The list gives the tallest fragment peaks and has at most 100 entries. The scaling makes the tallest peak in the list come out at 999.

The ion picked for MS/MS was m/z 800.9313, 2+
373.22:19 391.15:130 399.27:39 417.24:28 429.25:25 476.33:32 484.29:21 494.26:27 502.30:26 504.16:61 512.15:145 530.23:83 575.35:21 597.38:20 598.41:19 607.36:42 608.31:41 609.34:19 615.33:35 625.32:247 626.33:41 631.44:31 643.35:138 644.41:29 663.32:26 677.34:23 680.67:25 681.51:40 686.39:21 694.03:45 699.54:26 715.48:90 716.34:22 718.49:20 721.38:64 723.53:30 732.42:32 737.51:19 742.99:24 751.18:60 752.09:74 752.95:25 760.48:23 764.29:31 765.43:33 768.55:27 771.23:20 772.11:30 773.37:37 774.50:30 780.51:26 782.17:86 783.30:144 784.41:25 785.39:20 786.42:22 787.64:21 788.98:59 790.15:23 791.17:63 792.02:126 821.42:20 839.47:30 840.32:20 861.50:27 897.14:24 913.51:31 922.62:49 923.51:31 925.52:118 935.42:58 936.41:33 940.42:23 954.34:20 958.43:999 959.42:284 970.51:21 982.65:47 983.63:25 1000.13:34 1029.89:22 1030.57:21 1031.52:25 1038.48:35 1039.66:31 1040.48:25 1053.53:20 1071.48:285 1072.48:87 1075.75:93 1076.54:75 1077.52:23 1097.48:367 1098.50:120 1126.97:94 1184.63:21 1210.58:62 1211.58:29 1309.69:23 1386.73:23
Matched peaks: 417.24 b4, 502.30 a5, 512.15 b5-H2O or y4-H2O, 530.23 b5 or y4, 615.33 a6, 625.32 b6-H2O, 631.44 y5, 643.35 b6, 644.41 b6 iso1, 760.48 y6, 792.02 prec-H2O++, 940.42 y8-H2O, 958.43 y8, 959.42 y8 iso1, 970.51 b9, 1071.48 y9 or b10, 1184.63 y10, 1386.73 y12
Matches:
- TISDILPTETNLQR [high]
Modifications: none | Formula: C68H117N19O25 | Theoretical neutral mass: 1599.8468 Da | Matched intensity: 41% | Cleavages seen: 5 of 13 | Observed mass: 1599.848 Da | Order not shown by the fragments: T1-I2, S3-D4, P7-T8, T10-R14

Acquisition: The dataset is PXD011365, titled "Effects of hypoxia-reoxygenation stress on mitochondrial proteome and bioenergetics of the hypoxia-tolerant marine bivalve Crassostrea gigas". The biological source of the sample is Magallana gigas. Recorded for this sample: material: gill mitochondria; extract: phosphoprotein-enriched mitochondrial proteins. Proteins were proteolysed with trypsin. Low-resolution MS/MS; allow 0.5 m/z on fragment masses.